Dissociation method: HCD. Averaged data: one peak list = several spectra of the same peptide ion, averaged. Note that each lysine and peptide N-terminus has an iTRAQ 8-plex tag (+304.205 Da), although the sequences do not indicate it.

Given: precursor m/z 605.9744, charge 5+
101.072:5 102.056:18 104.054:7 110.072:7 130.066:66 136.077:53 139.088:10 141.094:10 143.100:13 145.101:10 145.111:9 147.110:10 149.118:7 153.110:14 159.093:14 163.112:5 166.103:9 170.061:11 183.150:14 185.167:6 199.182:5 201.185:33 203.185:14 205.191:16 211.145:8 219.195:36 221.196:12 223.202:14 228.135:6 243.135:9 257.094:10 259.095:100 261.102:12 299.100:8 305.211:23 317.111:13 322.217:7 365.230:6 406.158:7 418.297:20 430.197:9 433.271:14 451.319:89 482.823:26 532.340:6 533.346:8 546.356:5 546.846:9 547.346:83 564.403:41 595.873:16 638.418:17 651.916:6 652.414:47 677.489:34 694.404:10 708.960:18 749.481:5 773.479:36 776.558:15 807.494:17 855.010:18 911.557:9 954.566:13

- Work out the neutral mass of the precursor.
  The m/z less the proton mass (1.00728), all multiplied by 5, is 3024.836 Da.

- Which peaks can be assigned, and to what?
  - imm(E), 102.06
- imm(Y), 136.08
- int PI-CO, 183.15
- int PI, 211.15
- int LN, 228.14
- int IE, 243.14
- intact tag, 305.21
- b1, 418.30
- y1, 451.32
- b3^2+, 482.82
- b2, 532.34
- b4^2+, 547.35
- y2, 564.40
- b5^2+, 595.87
- b6^2+, 652.41
- y3, 677.49
- b7^2+, 708.96
- b8^2+, 773.48
- y4, 776.56
- b9^2+, 855.01
- b10^2+, 911.56

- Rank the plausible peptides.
  #1 LNKEPIIEYLNSNIVLLK, probability 99%

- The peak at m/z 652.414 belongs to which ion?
  You are looking at b6^2+ at m/z 652.414, which corresponds to the first 6 residues (LNKEPI), charge 2+.

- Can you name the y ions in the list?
  y1, y2, y3 and y4.

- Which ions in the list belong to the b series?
  b1, b2, b3, b4, b5, b6, b7, b8, b9 and b10.

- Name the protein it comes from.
  Aconitate hydratase B (acnB, P36683), residues 611 to 628.